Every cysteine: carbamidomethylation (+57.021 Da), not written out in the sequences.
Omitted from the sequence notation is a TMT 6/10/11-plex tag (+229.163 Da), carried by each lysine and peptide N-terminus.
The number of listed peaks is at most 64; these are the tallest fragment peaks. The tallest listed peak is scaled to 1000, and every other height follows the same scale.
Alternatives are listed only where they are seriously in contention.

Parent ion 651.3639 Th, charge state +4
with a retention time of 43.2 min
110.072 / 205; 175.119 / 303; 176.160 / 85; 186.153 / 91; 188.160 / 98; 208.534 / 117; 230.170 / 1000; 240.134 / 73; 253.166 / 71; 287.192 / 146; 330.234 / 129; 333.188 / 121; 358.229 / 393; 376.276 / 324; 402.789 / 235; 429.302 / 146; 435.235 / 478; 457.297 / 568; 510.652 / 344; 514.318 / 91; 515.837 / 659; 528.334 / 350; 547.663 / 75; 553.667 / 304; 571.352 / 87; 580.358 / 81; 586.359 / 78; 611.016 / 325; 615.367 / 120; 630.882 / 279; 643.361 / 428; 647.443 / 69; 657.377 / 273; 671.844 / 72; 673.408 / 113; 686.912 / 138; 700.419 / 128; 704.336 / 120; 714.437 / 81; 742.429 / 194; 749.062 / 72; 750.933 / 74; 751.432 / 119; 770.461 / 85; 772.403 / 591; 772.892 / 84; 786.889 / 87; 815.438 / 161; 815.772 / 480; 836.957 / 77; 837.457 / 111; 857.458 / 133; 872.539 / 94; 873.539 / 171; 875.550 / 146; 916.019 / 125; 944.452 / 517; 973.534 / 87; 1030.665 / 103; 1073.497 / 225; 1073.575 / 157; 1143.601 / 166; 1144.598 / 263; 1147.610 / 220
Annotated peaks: 376.276 y1 +K, 402.789 y3^2+ +AK, 1030.665 y5 +PE, 515.837 y5^2+, 580.358 y6^2+ +E, 630.882 y7^2+ +T, 510.652 y9^3+ +LR, 553.667 y10^3+ +E, 916.019 y12^2+ +GD, 611.016 y12^3+, 973.534 y13^2+ +D, 1073.575 y15^2+ +AE, 287.192 b1 +G, 358.229 b2 +A, 457.297 b3 +V, 528.334 b4 +A, 657.377 b5 +E, 772.403 b6 +D, 944.452 b8 +GD, 1073.497 b9 +E, 671.844 b11^2+ +LR, 786.889 b13^2+ +TE, 571.352 y6-H2O^2+, 700.419 y8-NH3^2+, 330.234 a2, 429.302 a3, 230.170 tag ion
Peptide call: GAVAEDGDELRTEPEAKK - almost certain
PTMs: only the fixed ones
Matched intensity: 58%
Backbone bonds with an ion: 13 of 17
From protein: DNA repair nuclease/redox regulator APEX1 (APEX1, P27695)
Order not shown by the fragments: G7-D8, L10-R11, P14-E15, A16-K17

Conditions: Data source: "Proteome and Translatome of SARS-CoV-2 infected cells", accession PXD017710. Organism(s): Homo sapiens. Sample conditions: run type: fraction series; material: cells; fraction: 2. For digestion, trypsin was used. Fragmentation: HCD; instrument: Q Exactive HF.